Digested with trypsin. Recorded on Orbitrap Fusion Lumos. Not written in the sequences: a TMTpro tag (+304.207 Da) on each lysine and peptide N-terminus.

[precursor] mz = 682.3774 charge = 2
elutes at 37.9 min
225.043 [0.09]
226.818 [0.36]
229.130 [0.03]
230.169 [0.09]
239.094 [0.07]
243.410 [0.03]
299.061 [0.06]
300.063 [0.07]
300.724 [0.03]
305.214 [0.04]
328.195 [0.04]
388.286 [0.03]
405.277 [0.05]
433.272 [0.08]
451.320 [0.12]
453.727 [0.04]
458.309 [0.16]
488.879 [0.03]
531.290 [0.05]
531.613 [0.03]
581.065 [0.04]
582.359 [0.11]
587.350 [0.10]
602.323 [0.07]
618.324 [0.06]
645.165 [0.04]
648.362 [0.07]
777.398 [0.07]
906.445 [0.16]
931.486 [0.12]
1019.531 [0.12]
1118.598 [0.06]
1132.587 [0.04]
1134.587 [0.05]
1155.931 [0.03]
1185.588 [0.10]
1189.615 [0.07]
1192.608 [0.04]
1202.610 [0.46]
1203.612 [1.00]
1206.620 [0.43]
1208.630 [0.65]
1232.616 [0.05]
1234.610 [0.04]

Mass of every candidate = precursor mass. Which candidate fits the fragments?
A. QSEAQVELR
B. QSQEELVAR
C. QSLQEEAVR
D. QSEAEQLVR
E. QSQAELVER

Option B.

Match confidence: confident
Explained peaks: 458.31: y4, 587.35: y5, 931.49: y8, 433.27: b1, 648.36: b3, 777.40: b4, 906.45: b5, 1019.53: b6, 1118.60: b7, 229.13: y2-NH3, 328.20: y3-NH3, 405.28: a1, 305.21: cleaved tag